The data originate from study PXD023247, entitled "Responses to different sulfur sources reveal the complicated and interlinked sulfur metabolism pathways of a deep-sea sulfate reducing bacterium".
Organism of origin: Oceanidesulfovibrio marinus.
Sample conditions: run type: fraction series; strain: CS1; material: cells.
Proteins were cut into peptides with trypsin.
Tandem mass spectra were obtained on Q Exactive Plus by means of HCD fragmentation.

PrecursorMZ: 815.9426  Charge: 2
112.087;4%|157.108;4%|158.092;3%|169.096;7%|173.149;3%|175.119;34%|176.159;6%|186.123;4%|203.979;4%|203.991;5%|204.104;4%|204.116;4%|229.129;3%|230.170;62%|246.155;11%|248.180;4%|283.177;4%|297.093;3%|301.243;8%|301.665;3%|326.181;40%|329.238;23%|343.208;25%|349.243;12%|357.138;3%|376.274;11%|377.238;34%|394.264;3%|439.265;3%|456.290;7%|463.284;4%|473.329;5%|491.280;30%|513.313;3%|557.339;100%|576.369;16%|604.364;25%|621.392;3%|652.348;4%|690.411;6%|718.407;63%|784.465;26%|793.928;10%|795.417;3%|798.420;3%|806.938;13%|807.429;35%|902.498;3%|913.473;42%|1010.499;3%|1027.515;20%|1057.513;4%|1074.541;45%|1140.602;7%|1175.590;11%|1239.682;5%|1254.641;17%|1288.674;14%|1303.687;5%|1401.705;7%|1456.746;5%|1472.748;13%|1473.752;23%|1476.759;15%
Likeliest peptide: (tmt)-FNLNPSGDTLPAR
ID confidence: high
Close rivals: -
Elemental formula: C69[13C]4H116N19[15N]O22
Monoisotopic mass: 1629.8678 Da
Precursor mass error: +1.8 ppm
Matched intensity: 76%
Source protein: PilZ domain-containing protein (E8L03_20450, A0ABX6NKJ8)
Residues: 140-152
Measured neutral mass: 1629.871 Da
Residues the ladder does not order: P5-S6, G7-D8
Interpreted peaks:
112.087,R-NH3 immonium
157.108,y1-H2O
158.092,y1-NH3
169.096,int. PA
175.119,y1
229.129,y2-NH3
230.170,tag ion
246.155,y2
326.181,y3-NH3
343.208,y3
349.243,a1
357.138,int. PSGD
377.238,b1
439.265,y4-NH3
456.290,y4
463.284,a2
491.280,b2
557.339,y5
576.369,a3
604.364,b3
690.411,a4
718.407,b4
806.938,prec-H2O^2+
807.429,prec-NH3^2+
902.498,b6
913.473,y9
1027.515,y10
1057.513,b8-NH3
1074.541,b8
1140.602,y11
1175.590,b9
1254.641,y12
1288.674,b10